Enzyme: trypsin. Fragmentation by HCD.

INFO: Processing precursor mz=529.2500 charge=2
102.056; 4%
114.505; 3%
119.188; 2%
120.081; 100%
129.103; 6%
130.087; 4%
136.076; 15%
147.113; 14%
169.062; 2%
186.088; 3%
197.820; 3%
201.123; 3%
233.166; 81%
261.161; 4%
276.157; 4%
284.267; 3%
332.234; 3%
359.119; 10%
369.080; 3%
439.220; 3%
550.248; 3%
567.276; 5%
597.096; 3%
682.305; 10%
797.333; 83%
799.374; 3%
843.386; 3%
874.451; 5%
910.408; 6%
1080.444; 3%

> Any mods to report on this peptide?
Yes, deamidation on N3.

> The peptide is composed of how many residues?
The peptide has 8 residues.

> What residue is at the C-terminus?
Lysine, i.e. K.

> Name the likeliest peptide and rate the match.
FIN[Deamidated]DQYEK - 90%

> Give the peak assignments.
immonium E 102.056
immonium F 120.081
y1-H2O 129.103
y1-NH3 130.087
immonium Y 136.076
y1 147.113
a2 233.166
b2 261.161
y2 276.157
internal-N[Deamidated]DQ 359.119
y3 439.220
y4-NH3 550.248
y4 567.276
y5 682.305
y6 797.333
y7 910.408

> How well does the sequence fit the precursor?
theoretical_mz=529.2455; error=+8.6 ppm.

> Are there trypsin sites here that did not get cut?
Missed cleavages: none.

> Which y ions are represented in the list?
y1, y2, y3, y4, y5, y6 and y7.

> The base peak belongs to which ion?
At m/z 120.081: immonium F, corresponding to the immonium ion of phenylalanine.